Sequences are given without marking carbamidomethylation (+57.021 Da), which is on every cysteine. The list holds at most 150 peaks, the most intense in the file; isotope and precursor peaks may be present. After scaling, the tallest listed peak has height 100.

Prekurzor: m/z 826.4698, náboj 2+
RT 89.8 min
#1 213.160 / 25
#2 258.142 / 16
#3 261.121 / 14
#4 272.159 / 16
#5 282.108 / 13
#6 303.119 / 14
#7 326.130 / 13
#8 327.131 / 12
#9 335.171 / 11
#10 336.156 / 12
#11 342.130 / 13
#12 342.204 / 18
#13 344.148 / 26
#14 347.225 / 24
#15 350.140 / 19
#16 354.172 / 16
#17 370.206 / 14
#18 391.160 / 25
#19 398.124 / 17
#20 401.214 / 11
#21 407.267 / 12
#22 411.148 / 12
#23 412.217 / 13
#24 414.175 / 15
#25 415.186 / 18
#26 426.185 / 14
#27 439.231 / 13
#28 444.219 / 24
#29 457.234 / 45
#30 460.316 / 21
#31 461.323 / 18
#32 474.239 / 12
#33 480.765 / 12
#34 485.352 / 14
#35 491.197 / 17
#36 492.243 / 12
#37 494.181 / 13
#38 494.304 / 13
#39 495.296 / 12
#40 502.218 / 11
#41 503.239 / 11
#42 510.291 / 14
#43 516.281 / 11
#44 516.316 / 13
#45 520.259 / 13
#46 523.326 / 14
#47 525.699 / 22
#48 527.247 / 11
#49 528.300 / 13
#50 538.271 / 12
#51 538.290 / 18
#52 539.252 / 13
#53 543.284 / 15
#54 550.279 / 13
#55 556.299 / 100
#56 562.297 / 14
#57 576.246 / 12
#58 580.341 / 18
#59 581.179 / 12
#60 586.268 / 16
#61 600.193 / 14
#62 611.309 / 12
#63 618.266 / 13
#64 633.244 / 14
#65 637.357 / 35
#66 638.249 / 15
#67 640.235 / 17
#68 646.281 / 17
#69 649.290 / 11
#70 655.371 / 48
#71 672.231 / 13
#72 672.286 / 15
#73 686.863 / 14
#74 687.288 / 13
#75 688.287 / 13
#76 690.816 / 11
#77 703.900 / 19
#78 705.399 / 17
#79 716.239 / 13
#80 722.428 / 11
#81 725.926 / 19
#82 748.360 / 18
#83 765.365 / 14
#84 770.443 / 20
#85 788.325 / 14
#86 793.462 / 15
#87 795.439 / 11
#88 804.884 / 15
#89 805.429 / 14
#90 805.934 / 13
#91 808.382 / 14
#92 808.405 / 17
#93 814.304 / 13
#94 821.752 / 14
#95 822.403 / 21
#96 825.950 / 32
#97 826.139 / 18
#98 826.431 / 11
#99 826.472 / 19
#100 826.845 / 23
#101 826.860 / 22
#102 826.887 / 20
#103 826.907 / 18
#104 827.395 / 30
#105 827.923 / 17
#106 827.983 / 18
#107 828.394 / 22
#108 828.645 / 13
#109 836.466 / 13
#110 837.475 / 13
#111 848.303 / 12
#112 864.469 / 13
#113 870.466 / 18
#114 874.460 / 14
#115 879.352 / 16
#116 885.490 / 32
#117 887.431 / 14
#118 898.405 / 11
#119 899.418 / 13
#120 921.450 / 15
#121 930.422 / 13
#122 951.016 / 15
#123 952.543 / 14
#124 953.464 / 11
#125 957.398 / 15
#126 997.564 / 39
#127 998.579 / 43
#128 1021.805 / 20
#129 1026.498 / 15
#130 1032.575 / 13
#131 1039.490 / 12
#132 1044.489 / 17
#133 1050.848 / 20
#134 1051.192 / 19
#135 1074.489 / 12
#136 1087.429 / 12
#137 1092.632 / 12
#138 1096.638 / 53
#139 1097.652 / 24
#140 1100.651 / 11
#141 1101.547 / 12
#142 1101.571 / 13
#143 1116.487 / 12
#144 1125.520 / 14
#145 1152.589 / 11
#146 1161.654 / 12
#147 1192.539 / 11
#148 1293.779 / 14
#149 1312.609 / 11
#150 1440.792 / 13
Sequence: LVEDVIVNYFIVTK
ID confidence: moderate
Runners-up: LVEDVVINYFIVTK, very weak
Measured neutral mass: 1650.925 Da
Explained peaks (best match):
347.225  y3
460.316  y4
770.443  y6
1096.638  y9
213.160  b2
342.204  b3
457.234  b4
556.299  b5
538.290  b5-18
864.469  b8-18
528.300  a5
826.472  precursor^2+

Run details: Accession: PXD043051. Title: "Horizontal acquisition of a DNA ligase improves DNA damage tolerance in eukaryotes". The sample was obtained from Adineta vaga. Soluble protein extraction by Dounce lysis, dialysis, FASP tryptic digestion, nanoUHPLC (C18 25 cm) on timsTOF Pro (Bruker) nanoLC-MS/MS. Sample details: material: whole animal soluble protein extract. The protease used was trypsin. Acquired on timsTOF Pro.